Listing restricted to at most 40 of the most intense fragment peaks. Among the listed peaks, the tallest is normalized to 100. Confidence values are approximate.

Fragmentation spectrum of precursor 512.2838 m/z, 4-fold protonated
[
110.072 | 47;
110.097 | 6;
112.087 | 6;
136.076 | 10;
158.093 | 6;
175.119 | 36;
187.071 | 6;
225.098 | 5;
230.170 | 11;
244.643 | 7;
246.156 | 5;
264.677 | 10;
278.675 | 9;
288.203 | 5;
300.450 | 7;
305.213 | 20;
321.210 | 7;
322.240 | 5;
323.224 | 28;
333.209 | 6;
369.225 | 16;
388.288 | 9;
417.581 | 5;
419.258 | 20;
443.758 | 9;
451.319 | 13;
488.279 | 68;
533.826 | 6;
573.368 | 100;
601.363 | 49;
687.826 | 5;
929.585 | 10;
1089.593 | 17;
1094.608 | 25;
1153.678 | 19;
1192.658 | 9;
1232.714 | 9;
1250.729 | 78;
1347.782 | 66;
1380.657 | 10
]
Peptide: [+304.2071]-NS[+79.9663]LPPSHQK[+304.2071]PPR
ID confidence: very high, 99%
Alternatives: none close
Mods: a TMTpro tag on the N-terminus, phosphorylation on S2 and a TMTpro tag on K9
Share of listed intensity explained: 59%
Backbone bonds with an ion: 8 of 11
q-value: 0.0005
Source protein: Acetyl-CoA carboxylase 2 (ACACB, O00763)
Precursor neutral mass: 2045.106 Da
Order not shown by the fragments: S2-L3, Q8-K9
Labelled peaks:
y8 1250.73
b2-H3PO4 488.28
y9 1347.78
b3-H3PO4 601.36
Imm-H 110.07
y1 175.12
intact tag 305.21
b1 419.26
y7 1153.68
y3 369.23
y5 929.59
y8-H2O 1232.71
Imm-R-NH3 112.09
y6++ 533.83
y1-NH3 158.09
internal SH 225.10
y8+++ 417.58

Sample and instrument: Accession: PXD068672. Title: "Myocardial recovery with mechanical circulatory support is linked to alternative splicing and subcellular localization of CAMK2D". The specimen is from Homo sapiens. Conditions of this sample: material: left ventricular myocardium. The proteins underwent trypsin digestion. These spectra were measured on Q Exactive HF-X. Multiply charged fragments may be listed at their singly charged m/z, since the data were charge-deconvoluted.